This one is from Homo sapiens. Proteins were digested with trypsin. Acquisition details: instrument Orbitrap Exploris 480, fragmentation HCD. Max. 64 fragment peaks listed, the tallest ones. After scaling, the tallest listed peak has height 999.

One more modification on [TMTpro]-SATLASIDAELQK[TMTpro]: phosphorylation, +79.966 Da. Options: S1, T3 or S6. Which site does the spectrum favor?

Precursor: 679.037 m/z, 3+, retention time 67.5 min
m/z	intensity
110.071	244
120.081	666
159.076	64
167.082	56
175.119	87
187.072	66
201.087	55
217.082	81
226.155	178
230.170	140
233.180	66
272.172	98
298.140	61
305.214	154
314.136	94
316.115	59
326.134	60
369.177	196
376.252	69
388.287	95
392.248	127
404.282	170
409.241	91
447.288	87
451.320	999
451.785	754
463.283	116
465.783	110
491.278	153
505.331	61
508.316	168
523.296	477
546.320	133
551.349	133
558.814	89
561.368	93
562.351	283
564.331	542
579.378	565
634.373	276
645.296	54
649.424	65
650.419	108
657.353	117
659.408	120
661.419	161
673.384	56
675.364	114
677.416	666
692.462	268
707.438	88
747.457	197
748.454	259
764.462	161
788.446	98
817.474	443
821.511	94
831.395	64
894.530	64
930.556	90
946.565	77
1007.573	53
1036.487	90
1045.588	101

[TMTpro]-SATLAS[Phospho]IDAELQK[TMTpro], modified at S6. Evidence: b3 at 564.331, b4 at 677.416 and b5 at 748.454. Fits S6. Does not fit T3. For b3 at 564.331, b4 at 677.416 and b5 at 748.454, S6 gives a match and placement on S1 gives none.

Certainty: confident, 99%
Peak annotations: 451.320 -> y1, 579.378 -> y2, 692.462 -> y3, 821.511 -> y4, 1007.573 -> y6, 392.248 -> b1, 463.283 -> b2, 564.331 -> b3, 677.416 -> b4, 748.454 -> b5, 561.368 -> y2-18, 562.351 -> y2-17, 546.320 -> b3-18, 659.408 -> b4-18, 817.474 -> b6-98, 930.556 -> b7-98, 1045.588 -> b8-98, 649.424 -> a4, 159.076 -> internal-DA-28, 187.072 -> internal-DA, 201.087 -> internal-AE, 316.115 -> internal-DAE, 305.214 -> whole tag